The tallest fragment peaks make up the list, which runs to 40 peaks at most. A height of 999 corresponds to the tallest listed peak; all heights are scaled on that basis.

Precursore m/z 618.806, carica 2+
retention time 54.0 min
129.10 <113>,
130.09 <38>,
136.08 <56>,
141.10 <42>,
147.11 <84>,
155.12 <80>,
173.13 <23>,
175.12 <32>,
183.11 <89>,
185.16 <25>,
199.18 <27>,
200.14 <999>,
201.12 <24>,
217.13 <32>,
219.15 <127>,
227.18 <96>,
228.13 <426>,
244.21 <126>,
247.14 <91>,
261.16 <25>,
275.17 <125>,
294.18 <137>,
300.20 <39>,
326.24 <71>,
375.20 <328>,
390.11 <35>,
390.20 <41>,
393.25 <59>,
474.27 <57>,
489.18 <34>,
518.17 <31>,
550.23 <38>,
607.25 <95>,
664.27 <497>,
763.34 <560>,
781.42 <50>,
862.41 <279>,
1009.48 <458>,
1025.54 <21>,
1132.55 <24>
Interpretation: NIFVVGGC[+57.0215]DGAK
Estimated confidence: near certain
Modified residues: carbamidomethylation on C8 | Calculated mass: 1235.5969 Da
Assignments:
| m/z | ion |
|---|---|
| 129.10 | y1-H2O |
| 130.09 | y1-NH3 |
| 147.11 | y1 |
| 200.14 | a2 |
| 201.12 | y2-NH3 |
| 219.15 | internal-FV-CO |
| 228.13 | b2 |
| 247.14 | internal-FV |
| 261.16 | internal-IF |
| 275.17 | y3 |
| 375.20 | b3 |
| 390.11 | internal-GGC[+57.0215]D |
| 390.20 | y4 |
| 474.27 | b4 |
| 550.23 | y5 |
| 607.25 | y6 |
| 664.27 | y7 |
| 763.34 | y8 |
| 862.41 | y9 |
| 1009.48 | y10 |

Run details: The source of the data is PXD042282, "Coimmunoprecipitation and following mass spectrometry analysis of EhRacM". The origin of the sample is Entamoeba histolytica HM-1:IMSS. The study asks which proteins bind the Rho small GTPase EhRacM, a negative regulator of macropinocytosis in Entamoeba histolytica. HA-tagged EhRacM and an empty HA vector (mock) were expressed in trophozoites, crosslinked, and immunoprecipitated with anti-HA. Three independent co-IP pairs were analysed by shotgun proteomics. Conditions of this sample: strain: HM-1:IMSS; material: trophozoites; genotype: HA-EhRacM overexpression; treatment: DSP crosslinking; medium: BIS medium; extract: anti-HA co-immunoprecipitation eluate. enzyme=trypsin. Mass spectrometer: Orbitrap Fusion Lumos.